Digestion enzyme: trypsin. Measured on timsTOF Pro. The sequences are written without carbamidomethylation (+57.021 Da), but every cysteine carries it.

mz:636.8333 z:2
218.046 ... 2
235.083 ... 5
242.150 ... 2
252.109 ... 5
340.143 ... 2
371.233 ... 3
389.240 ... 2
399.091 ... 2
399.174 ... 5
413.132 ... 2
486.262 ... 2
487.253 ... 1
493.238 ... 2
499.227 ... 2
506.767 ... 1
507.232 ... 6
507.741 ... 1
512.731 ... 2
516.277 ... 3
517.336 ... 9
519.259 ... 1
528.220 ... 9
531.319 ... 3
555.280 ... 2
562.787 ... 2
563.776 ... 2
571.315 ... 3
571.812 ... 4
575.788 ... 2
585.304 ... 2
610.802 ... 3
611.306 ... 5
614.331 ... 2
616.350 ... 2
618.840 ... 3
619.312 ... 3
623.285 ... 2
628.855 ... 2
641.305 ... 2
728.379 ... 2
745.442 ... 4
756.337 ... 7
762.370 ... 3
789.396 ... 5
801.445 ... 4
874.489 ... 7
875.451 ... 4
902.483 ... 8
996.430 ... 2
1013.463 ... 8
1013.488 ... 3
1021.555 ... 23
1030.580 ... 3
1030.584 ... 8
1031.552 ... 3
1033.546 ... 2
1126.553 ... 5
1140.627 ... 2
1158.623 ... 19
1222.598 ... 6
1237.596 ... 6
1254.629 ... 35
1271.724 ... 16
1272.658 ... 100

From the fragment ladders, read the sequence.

The neutral mass is 1271.652 Da for the 2+ precursor at m/z 636.8333.

From the C-terminus, the y series, with water plus one proton (19.018) as its origin:
y? 389.240: +370.222 = an unassigned stretch
y? 517.336: +128.096 = K
y? 745.442: +228.106 = possibly D + L/I, or E + V, or M + P (order not shown)
y? 874.489: +129.047 = E
y? 1021.555: +147.066 = F
y? 1158.623: +137.068 = H
From the last y ion to the intact peptide (MH+): 114.04 = N

Here is the b series, read from the N-terminus and starting from a proton (1.007):
b2 252.109: +251.102 = possibly H + N (order not shown)
b3 399.174: +147.065 = F
b4 528.220: +129.046 = E
b5 641.305: +113.085 = L/I
b6 756.337: +115.032 = D
b8 1013.463: +257.126 = possibly A + W, or E + K (order not shown)
b9 1126.553: +113.090 = L/I
What remains between the final b ion and the whole peptide (MH+, less water)? 128.10 = K

b 1013.463 plus y 389.240 differs from the neutral mass plus two protons by 129.04 = E

The peptide that matches is NHFELDKEIK, with a calculated mass of 1271.651 Da. The mass differences alone cannot distinguish L from I.

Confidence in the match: almost certain
Assigned peaks:
389.240	y3
517.336	y4
745.442	y6
874.489	y7
1021.555	y8
1158.623	y9
252.109	b2
399.174	b3
528.220	b4
641.305	b5
756.337	b6
1013.463	b8
507.232	b8^2
1126.553	b9
563.776	b9^2
371.233	y3-H2O
1140.627	y9-H2O
235.083	b2-NH3
623.285	b5-H2O
996.430	b8-NH3
1272.658	precursor